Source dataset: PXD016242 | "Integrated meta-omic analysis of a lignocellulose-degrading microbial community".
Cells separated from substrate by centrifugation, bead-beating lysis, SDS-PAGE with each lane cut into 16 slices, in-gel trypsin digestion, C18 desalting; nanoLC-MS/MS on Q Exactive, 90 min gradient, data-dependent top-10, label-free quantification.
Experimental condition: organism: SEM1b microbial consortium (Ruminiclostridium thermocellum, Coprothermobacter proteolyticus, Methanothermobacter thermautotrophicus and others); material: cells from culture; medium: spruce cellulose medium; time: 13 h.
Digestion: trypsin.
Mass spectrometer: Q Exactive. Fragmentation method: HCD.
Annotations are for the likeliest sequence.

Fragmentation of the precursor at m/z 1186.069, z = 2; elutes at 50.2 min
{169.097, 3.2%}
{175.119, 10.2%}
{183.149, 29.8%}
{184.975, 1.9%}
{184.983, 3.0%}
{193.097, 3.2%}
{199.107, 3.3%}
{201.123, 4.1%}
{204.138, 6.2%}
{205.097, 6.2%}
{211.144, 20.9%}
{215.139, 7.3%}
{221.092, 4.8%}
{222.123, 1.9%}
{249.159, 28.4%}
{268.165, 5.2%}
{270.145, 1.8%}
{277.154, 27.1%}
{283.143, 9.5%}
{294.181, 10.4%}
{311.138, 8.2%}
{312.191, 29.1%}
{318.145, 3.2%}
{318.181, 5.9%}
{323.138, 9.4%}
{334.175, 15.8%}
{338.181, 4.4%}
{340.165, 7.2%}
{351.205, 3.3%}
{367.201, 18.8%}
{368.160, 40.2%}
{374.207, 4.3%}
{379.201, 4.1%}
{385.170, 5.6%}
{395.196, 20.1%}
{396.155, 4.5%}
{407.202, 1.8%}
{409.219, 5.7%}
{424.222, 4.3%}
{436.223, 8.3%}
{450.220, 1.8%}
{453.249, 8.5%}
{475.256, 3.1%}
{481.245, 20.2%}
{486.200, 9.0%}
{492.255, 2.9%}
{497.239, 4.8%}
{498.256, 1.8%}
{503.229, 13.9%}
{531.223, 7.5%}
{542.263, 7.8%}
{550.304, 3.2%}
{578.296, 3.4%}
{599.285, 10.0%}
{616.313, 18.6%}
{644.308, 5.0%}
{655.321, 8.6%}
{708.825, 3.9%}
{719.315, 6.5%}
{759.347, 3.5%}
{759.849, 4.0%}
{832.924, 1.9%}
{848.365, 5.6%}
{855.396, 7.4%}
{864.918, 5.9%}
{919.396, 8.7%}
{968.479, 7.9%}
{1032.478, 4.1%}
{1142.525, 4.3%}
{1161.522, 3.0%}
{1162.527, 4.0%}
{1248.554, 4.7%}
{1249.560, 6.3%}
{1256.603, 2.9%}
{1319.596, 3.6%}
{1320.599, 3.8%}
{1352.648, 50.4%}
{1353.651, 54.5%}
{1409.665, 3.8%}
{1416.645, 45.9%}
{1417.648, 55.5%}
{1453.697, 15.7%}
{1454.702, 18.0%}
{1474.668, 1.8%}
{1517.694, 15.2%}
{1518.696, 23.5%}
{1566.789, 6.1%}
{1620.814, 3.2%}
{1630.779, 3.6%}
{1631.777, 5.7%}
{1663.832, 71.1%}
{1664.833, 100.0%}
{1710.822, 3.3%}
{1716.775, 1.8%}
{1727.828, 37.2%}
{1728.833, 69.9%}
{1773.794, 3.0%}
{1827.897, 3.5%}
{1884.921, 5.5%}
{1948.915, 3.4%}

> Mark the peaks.
| m/z | ion |
|---|---|
| 175.119 | y1 |
| 338.181 | y2 |
| 409.219 | y3 |
| 719.315 | y5 |
| 848.365 | y6 |
| 919.396 | y7 |
| 1032.478 | y8 |
| 1161.522 | y9 |
| 1248.554 | y10 |
| 1319.596 | y11 |
| 1416.645 | y12 |
| 708.825 | y12++ |
| 1517.694 | y13 |
| 759.347 | y13++ |
| 1630.779 | y14 |
| 1727.828 | y15 |
| 277.154 | b2 |
| 424.222 | b3 |
| 481.245 | b4 |
| 644.308 | b5 |
| 492.255 | y4-CH4SO |
| 655.321 | y5-CH4SO |
| 855.396 | y7-CH4SO |
| 968.479 | y8-CH4SO |
| 1352.648 | y12-CH4SO |
| 1453.697 | y13-CH4SO |
| 1663.832 | y15-CH4SO |
| 249.159 | a2 |
| 453.249 | a4 |
| 616.313 | a5 |
| 270.145 | internal TPA |
| 294.181 | internal PIT-H2O |
| 312.191 | internal PIT |
| 318.145 | internal GYP |
| 368.160 | internal YFG |
| 374.207 | internal YPI |
| 385.170 | internal PASE |
| 475.256 | internal YPIT |
| 498.256 | internal PASEI |
| 531.223 | internal YFGY |
| 759.849 | y13++ 13C |
| 1162.527 | y9 13C |
| 1249.560 | y10 13C |
| 1320.599 | y11 13C |
| 1353.651 | y12-CH4SO 13C |
| 1417.648 | y12 13C |
| 1454.702 | y13-CH4SO 13C |
| 1518.696 | y13 13C |
| 1631.777 | y14 13C |
| 1664.833 | y15-CH4SO 13C |
| 1728.833 | y15 13C |

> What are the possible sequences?
LYFGYPITPASEIAEYM(ox)AYR
Probability: 99%

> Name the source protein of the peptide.
Ketoisovalerate oxidoreductase subunit VorB (VOR) (2-oxoisovalerate oxidoreductase beta chain) (2-oxoisovalerate ferredoxinreductase subunit beta) (COPRO5265_0785, B5Y8N5, Coprothermobacter proteolyticus), residues 24 to 43.

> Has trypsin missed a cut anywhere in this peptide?
Count: 0.